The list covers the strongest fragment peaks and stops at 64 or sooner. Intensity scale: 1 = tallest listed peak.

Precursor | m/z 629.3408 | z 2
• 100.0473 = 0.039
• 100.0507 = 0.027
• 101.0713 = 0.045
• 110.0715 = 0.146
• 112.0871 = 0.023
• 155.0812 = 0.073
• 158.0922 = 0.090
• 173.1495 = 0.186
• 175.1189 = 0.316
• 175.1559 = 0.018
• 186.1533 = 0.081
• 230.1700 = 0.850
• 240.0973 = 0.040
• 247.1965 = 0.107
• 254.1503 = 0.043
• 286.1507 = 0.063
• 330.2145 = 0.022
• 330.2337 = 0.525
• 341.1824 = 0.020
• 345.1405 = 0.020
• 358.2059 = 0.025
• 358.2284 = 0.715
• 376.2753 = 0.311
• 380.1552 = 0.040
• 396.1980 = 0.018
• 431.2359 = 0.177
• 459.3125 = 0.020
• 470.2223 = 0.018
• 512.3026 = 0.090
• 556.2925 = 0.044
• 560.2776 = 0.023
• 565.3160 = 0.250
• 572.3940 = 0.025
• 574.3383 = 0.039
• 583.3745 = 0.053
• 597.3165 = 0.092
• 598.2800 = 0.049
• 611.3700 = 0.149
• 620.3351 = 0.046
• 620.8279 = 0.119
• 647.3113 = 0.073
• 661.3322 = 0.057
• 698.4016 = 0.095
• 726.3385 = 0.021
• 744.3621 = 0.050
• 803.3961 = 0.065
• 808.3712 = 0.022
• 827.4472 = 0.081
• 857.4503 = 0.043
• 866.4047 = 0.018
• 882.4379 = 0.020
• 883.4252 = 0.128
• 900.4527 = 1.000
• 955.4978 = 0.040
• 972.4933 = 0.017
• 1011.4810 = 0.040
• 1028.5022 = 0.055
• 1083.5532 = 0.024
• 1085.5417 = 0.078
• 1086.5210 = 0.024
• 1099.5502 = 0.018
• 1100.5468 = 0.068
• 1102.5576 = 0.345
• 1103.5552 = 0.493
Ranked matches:
* (+229.16)-QPGVSEQQR, probability 99%
Elemental formula: C49[13C]4H89N16[15N]O18 | Theoretical neutral mass: 1256.6676 Da | Mass error: -0.4 ppm | Cleavages seen: 8 of 8 | Species: Rattus norvegicus | Precursor neutral mass: 1256.667 Da | Order not shown by the fragments: none
Peak annotations: y1 at 175.1189, y3 at 431.2359, y4 at 560.2776, y5 at 647.3113, y7 at 803.3961, y8 at 900.4527, b1 at 358.2284, b3 at 512.3026, b4 at 611.3700, b5 at 698.4016, b6 at 827.4472, b7 at 955.4978, b8 at 1083.5532, y1-NH3 at 158.0922, y2-NH3 at 286.1507, y8-H2O at 882.4379, y8-NH3 at 883.4252, a1 at 330.2337, a4 at 583.3745, precursor-H2O++ at 620.3351, precursor-NH3++ at 620.8279, int(PG) at 155.0812, int(PGV) at 254.1503, int(PGVS) at 341.1824, int(SEQ) at 345.1405, int(PGVSE) at 470.2223, int(PGVSEQ) at 598.2800, Q immonium at 101.0713, R-NH3 immonium at 112.0871, tag ion at 230.1700

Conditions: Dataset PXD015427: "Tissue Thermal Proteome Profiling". In terms of species, the sample is from Rattus norvegicus. Digest: trypsin. Setup: Q Exactive, HCD.